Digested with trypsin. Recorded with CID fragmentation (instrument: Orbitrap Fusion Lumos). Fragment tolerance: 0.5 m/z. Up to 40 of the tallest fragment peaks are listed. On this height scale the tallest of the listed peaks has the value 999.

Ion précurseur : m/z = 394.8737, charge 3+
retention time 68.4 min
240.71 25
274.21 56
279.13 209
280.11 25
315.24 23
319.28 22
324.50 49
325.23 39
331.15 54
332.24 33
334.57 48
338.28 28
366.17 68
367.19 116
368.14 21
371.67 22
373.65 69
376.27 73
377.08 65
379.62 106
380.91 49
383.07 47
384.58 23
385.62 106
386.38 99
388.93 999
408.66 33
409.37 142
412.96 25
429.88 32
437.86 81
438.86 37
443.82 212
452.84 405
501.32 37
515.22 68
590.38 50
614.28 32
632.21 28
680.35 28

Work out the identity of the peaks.
- 279.13: y2
- 366.17: y3
- 632.21: y5
- 367.19: b1
- 680.35: b4
- 409.37: b5²⁺
- 452.84: b6²⁺
- 443.82: b6-H2O²⁺
- 388.93: p-H2O³⁺
- 368.14: b1 isotope

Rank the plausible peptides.
(+229.16)-HLAEHSPY (prob. 99%)

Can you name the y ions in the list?
y2, y3 and y5.

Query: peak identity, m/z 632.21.
The ion y5 gives the peak at m/z 632.21; it corresponds to the last 5 residues (EHSPY), charge 1+.

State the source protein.
Heat shock protein 75 kDa, mitochondrial (Trap1, Q5XHZ0), residues 508 to 515.